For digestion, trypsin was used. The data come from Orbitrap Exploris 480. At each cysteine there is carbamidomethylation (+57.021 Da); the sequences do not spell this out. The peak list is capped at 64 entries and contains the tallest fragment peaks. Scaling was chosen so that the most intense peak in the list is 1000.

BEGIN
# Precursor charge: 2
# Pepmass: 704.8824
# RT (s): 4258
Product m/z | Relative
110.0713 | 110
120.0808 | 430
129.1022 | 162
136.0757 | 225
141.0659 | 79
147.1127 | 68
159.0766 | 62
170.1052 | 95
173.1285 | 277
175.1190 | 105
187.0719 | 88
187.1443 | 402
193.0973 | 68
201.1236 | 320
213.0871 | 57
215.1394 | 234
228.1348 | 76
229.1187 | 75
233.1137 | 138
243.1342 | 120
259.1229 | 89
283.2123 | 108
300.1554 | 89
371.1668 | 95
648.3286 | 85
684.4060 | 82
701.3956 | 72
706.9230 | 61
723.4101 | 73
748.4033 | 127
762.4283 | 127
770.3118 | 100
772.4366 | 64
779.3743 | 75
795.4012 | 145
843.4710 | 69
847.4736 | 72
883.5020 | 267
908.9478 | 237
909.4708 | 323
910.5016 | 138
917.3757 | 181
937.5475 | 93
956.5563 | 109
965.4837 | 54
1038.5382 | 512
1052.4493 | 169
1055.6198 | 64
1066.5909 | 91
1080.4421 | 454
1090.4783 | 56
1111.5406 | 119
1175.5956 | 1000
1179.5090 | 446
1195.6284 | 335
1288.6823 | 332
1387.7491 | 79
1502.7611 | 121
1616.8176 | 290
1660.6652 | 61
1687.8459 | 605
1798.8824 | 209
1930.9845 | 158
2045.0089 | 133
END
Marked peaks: none made
Proposed peptide: no reliable match
Observed mass: 1407.750 Da